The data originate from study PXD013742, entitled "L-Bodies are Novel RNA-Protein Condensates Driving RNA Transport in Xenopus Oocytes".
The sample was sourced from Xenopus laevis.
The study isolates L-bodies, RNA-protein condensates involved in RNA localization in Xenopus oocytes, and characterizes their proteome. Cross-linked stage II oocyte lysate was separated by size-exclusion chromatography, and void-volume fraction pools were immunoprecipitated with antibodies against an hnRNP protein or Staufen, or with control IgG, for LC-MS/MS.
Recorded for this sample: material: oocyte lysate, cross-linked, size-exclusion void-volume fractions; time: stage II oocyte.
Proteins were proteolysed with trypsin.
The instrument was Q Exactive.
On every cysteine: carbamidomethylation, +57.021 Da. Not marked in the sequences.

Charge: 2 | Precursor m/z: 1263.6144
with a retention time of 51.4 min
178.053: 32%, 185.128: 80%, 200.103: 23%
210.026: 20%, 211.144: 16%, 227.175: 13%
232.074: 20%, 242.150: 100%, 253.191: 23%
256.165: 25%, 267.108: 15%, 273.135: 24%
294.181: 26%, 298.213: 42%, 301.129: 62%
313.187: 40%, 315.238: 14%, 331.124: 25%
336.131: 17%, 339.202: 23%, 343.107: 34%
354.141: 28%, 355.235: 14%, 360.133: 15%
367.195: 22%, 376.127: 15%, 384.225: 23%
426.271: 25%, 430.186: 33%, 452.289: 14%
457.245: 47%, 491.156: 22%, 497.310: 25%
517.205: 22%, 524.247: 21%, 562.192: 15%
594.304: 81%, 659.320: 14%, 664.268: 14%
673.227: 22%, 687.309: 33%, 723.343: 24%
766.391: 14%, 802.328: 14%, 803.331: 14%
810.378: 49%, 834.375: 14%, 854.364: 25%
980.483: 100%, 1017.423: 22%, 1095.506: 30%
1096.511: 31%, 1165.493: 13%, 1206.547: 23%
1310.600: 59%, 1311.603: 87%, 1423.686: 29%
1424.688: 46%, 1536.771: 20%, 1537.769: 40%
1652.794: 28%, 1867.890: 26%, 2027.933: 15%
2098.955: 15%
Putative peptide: ALLQACSQ[+0.9840]DLLSQDGLSEHYFK as its M+2 isotope (0.65) or ALLQACSQDLLSQDGLSEHYFK as its M+3 isotope (0.15) or ALLQACSQDLLSQ[+0.9840]DGLSEHYFK as its M+2 isotope (0.05)
Ion assignments for the first candidate:
* 980.483 = y(8)
* 1311.603 = y(11) isotope
* 594.304 = y(4)
* 185.128 = b(2)
* 1310.600 = y(11)
* 810.378 = y(6)
* 457.245 = y(3)
* 1424.688 = y(12) isotope
* 298.213 = b(3)
* 1537.769 = y(13) isotope
* 313.187 = internal-LQA
* 1096.511 = y(9) isotope
* 1095.506 = y(9)
* 1423.686 = y(12)
* 354.141 = internal-SEH
* 294.181 = y(2)
* 426.271 = b(4)
* 497.310 = b(5)
* 331.124 = internal-SQD
* 723.343 = y(5)
* 1206.547 = y(10)-NH3
* 517.205 = internal-SEHY
* 1536.771 = y(13)
* 336.131 = internal-SEH-H2O
* 360.133 = internal-QAC
* 2098.955 = y(18)
* 355.235 = internal-LLQ